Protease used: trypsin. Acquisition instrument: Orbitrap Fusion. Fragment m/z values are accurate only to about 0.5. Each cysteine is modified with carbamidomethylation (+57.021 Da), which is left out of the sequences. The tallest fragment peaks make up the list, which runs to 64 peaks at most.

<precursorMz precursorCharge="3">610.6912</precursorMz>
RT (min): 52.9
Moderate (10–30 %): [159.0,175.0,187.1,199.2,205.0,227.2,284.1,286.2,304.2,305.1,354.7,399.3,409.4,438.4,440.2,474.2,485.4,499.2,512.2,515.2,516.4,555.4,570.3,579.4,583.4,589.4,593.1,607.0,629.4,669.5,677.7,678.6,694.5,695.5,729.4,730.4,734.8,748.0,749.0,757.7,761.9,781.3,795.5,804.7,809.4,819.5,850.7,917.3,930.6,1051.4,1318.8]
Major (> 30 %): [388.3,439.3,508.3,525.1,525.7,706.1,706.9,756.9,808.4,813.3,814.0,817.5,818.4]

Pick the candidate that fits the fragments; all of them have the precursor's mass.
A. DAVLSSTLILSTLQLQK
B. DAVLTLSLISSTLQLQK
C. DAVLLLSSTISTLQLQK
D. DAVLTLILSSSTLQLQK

Chosen: C (DAVLLLSSTISTLQLQK).

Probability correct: 99%
Interpreted peaks: 388.3 -> y3+ +LQK; 629.4 -> y5+ +LQ; 730.4 -> y6+ +T; 817.5 -> y7+ +S; 409.4 -> y7++; 930.6 -> y8+ +I; 1318.8 -> y12+; 187.1 -> b2+ +DA; 286.2 -> b3+ +V; 399.3 -> b4+ +L; 512.2 -> b5+ +L; 694.5 -> b7-H2O+; 516.4 -> y4+ or y9++; 695.5 -> b7-H2O+ isotope; 818.4 -> y7+ isotope